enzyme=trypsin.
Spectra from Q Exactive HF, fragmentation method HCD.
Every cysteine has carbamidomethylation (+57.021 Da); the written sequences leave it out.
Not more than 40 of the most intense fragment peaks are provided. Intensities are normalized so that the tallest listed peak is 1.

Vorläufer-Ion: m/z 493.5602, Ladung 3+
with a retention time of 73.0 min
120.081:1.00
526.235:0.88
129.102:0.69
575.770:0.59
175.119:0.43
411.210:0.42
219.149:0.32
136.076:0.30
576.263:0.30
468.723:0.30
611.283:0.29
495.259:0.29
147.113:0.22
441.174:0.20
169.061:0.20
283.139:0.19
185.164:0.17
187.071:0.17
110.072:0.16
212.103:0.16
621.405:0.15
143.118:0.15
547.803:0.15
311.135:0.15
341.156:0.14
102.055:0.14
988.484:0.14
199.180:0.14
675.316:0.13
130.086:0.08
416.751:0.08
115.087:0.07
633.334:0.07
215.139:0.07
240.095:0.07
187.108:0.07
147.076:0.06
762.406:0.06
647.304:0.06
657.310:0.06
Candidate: EGAAVDDFMRPDR
Certainty: 99%
Modified residues: none
Molecular formula: C61H95N19O22S
Theoretical neutral mass: 1477.6620 Da
Mass error: -2.2 ppm
Cleavages seen: 8 of 12
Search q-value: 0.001
Precursor neutral mass: 1477.659 Da
Matched peaks:
102.06  a1
120.08  immonium F
169.06  b2-H2O
175.12  y1
187.07  b2
240.10  b3-H2O
311.14  b4-H2O
411.21  y6²⁺
468.72  y7²⁺
526.24  y8²⁺
575.77  y9²⁺
611.28  y10²⁺
657.31  y5-NH3
675.32  y12²⁺